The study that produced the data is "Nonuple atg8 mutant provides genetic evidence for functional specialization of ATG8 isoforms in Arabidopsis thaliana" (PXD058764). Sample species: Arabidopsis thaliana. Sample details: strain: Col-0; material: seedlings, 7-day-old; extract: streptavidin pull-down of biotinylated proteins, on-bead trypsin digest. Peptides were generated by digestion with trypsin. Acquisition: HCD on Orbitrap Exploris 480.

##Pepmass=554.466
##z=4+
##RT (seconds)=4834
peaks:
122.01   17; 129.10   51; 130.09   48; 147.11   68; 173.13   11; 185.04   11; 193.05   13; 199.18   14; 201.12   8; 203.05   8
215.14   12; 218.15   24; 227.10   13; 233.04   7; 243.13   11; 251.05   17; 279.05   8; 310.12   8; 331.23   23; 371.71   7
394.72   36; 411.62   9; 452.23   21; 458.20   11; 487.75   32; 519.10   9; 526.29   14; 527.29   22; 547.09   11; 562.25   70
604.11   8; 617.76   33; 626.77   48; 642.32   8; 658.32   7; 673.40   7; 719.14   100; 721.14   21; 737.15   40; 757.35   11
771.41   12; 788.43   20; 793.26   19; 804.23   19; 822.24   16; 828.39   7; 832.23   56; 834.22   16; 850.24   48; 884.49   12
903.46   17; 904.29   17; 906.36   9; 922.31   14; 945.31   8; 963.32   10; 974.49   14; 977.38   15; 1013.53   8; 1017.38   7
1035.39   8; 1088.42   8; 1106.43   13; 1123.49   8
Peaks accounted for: 129.10 -> y1-H2O, 130.09 -> y1-NH3, 147.11 -> y1, 201.12 -> y2-NH3, 215.14 -> int(LE-CO), 218.15 -> y2, 243.13 -> int(LE), 251.05 -> a2, 279.05 -> b2, 310.12 -> int(HGD), 331.23 -> y3, 394.72 -> y7++, 452.23 -> y8++, 458.20 -> int(ADDR), 487.75 -> y9++, 547.09 -> b4-H2O, 562.25 -> y10++, 604.11 -> b5-H2O, 617.76 -> y11-H2O++, 626.77 -> y11++, 673.40 -> y6, 719.14 -> b6-H2O, 737.15 -> b6, 771.41 -> y7-NH3, 788.43 -> y7, 822.24 -> a7, 832.23 -> b7-H2O, 850.24 -> b7, 903.46 -> y8, 945.31 -> b8-H2O, 963.32 -> b8, 974.49 -> y9, 1123.49 -> y10
Top candidate: EC(mmts)C(mmts)HGDLLEC(mmts)ADDRADLAK (high)
Modifications: methylthio (MMTS) blocking on C2, methylthio (MMTS) blocking on C3 and methylthio (MMTS) blocking on C10
Molecular formula: C85H139N25O32S6
Monoisotopic mass: 2213.8342 Da
Explained intensity: 71%
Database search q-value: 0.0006
Observed mass: 2213.835 Da